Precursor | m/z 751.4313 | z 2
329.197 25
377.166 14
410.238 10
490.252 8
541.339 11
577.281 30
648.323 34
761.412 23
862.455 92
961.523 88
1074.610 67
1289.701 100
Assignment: VISQLVTLASIDDK
Est. probability: 99%
Could also be: none found
Formula: C66H116N16O23; Calculated mass: 1500.8399 Da; Matched intensity: 95%; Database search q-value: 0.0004; Precursor neutral mass: 1500.848 Da; Order not shown by the fragments: V1-I2, S3-Q4, D12-K14
What each peak is: {"y3": 377.166, "b4-H2O": 410.238, "y4": 490.252, "b5": 541.339, "y5": 577.281, "y6": 648.323, "y7": 761.412, "y8": 862.455, "y9": 961.523, "y10": 1074.610, "y12": 1289.701}

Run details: Species: Arabidopsis thaliana. The sample: strain: Col-0; time: 2.5 weeks growth; medium: soil, 16 hour photoperiod. The protein sample was treated with trypsin for digestion. Run on Q Exactive.